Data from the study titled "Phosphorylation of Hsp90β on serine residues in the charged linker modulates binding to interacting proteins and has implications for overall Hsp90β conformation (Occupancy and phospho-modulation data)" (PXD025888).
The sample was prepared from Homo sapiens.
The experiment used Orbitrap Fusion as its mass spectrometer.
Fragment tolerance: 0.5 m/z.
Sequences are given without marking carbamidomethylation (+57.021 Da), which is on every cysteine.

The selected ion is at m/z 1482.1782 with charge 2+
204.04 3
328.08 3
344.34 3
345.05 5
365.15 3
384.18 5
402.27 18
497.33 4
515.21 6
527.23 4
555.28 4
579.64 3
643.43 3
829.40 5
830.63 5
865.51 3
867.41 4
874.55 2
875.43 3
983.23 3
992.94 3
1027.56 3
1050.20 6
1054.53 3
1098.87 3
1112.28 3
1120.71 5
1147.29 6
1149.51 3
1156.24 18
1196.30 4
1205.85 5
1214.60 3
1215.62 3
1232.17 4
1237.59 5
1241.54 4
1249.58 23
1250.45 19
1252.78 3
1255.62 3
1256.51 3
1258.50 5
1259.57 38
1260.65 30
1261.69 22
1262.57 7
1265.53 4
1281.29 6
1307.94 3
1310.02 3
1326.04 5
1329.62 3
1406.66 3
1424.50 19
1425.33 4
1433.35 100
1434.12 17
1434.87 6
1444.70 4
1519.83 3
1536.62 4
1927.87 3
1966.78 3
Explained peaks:
  204.04 y2
  328.08 b3-NH3
  345.05 b3
  384.18 y4-H2O
  402.27 y4
  497.33 y5-H2O
  515.21 y5
  527.23 a5
  555.28 b5
  643.43 y7
  829.40 y9
  865.51 b8-NH3
  1050.20 y20-H3PO4 2+
  1098.87 y20 2+
  1156.24 y22-H3PO4 2+ or y21 2+
  1214.60 y12
  1215.62 y12 13C
  1237.59 b11
  1310.02 y24 2+
  1329.62 y13
  1433.35 parent-H3PO4 2+
  1444.70 y14
  1536.62 b14-H3PO4
Interpretation: SQEPIPDDQKVS(ph)DDDKEKGEGALPTGK
Reliability: 0.99
Modifications: phosphorylation on S12; Formula: C120H196N33O52P; Error: -0.9 ppm; Explained intensity: 42%; Bonds covered: 12 of 26; Species: Homo sapiens; Order not fixed by the main ion series: S1-E3, P4-I5, P6-D7, D8-V11, S12-D13, K16-K18, G19-E20, G21-A22, P24-T25, G26-K27